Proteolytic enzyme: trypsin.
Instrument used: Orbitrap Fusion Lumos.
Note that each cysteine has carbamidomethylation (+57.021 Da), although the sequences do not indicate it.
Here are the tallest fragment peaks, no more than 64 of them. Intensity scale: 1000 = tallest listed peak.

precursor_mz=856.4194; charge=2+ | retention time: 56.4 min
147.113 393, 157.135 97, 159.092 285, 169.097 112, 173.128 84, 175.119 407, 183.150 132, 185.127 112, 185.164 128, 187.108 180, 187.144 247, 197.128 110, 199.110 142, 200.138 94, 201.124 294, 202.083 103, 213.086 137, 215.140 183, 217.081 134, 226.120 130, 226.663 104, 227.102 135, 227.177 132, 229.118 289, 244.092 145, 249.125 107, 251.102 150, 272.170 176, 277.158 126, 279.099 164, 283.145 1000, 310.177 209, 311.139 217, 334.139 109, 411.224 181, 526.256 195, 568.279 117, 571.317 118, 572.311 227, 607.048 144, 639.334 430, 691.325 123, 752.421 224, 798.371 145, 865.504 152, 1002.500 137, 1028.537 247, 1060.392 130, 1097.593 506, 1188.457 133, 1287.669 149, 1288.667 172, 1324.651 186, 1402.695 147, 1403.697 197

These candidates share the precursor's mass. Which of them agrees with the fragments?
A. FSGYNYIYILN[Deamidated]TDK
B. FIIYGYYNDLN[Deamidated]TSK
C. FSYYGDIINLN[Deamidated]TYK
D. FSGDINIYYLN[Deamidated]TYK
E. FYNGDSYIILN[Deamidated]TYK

FYNGDSYIILN[Deamidated]TYK, choice E.

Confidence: secure, 99%
Annotated peaks:
y1	147.113
a2	283.145
y2	310.177
b2	311.139
y3	411.224
y4	526.256
y5	639.334
y6	752.421
y7	865.504
y9-H2O	1097.593